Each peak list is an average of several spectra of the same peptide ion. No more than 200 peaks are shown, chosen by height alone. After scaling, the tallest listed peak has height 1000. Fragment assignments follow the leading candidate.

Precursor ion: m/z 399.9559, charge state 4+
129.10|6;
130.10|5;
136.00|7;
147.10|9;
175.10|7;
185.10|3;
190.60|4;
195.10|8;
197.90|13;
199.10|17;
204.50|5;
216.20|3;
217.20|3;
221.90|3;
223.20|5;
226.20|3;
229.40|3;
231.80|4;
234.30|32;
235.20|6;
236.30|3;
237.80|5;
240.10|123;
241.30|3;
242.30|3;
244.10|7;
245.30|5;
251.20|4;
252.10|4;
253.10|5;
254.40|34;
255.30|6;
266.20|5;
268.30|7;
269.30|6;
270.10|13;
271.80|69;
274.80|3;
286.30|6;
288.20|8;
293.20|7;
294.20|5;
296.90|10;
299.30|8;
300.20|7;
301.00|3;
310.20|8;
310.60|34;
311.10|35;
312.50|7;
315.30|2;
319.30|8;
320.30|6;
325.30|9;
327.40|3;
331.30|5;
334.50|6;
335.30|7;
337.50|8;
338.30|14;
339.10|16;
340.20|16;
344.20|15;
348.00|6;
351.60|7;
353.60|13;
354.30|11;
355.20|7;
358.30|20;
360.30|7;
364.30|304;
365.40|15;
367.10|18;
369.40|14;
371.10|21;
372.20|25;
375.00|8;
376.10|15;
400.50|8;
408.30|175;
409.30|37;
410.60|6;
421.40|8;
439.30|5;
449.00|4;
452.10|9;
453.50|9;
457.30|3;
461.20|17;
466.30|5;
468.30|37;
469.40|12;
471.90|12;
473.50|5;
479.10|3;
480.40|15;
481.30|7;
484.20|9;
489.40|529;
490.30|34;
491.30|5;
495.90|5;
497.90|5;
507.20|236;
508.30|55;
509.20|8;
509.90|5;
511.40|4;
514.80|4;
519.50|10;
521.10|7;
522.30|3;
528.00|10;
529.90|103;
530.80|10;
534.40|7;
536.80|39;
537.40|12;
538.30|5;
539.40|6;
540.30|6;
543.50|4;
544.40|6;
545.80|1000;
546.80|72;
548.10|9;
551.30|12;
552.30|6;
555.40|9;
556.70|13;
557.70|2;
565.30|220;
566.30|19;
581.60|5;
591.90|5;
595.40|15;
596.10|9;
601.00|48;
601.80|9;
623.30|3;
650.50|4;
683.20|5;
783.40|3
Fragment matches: 234.30 is y2, 240.10 is b2, 254.40 is b5++, 364.30 is y10+++, 408.30 is b4, 409.30 is b4 iso1, 468.30 is y4, 469.40 is y4 iso1, 489.40 is y9++, 507.20 is b5, 508.30 is b5 iso1, 529.90 is b10++, 536.80 is y10-H2O++, 545.80 is y10++, 565.30 is b11++, 601.00 is b12++
Ranking:
* E(-18.01)KPAVLGHDEAAYSK (secure, 99%)
Molecular formula: C71H109N19O23 | Bonds covered: 8 of 14 | Taxon: Escherichia coli

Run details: In terms of species, the sample is from Escherichia coli. The peptide ions were fragmented by CID. Fragment tolerance: 0.5 m/z.